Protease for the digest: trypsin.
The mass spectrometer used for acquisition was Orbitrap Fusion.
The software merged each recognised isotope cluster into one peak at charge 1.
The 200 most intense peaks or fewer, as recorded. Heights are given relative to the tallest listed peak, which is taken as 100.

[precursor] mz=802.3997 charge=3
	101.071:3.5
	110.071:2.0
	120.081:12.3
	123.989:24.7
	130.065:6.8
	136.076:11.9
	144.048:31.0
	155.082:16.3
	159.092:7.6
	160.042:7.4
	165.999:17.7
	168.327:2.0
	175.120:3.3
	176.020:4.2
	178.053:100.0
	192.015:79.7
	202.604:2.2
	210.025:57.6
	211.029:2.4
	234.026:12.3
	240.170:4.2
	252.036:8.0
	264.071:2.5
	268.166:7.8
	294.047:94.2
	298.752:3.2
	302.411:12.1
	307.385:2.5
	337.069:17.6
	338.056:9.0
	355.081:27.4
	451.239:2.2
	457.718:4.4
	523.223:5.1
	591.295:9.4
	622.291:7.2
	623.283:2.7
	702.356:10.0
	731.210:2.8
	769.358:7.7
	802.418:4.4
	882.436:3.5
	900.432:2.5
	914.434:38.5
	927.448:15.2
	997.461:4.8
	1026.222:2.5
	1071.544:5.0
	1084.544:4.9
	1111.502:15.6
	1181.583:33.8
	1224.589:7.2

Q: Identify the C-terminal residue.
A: Arginine, symbol R.

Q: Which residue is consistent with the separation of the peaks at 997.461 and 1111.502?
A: The interval measures 114.041 and matches asparagine (N), residue mass 114.043.

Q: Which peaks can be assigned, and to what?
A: y(1) +R = 175.120, y(6) = 702.356, y(8) +PD = 914.434, y(8)++ = 457.718, y(10) +GL = 1084.544, y(11) +P = 1181.583, y(11)++ = 591.295, b(5) = 523.223, b(6) +V = 622.291, b(7) +F = 769.358, b(8) +I = 882.436, b(9) +D = 997.461, b(10) +N = 1111.502, b(11) +L = 1224.589, b(17)-H2O++ = 900.432, a(2) = 101.071, int LPG = 268.166, Imm-H = 110.071, Imm-F = 120.081

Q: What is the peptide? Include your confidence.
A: AGQHEVFIDNLPGLPDNLQGDR
Conf.: very high

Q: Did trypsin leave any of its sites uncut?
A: No missed sites.

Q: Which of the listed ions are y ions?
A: y1, y6, y8, y10 and y11.

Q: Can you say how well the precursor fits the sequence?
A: Calculated m/z: 802.3997; error: +0.1 ppm.

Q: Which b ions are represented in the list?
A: b5, b6, b7, b8, b9, b10 and b11.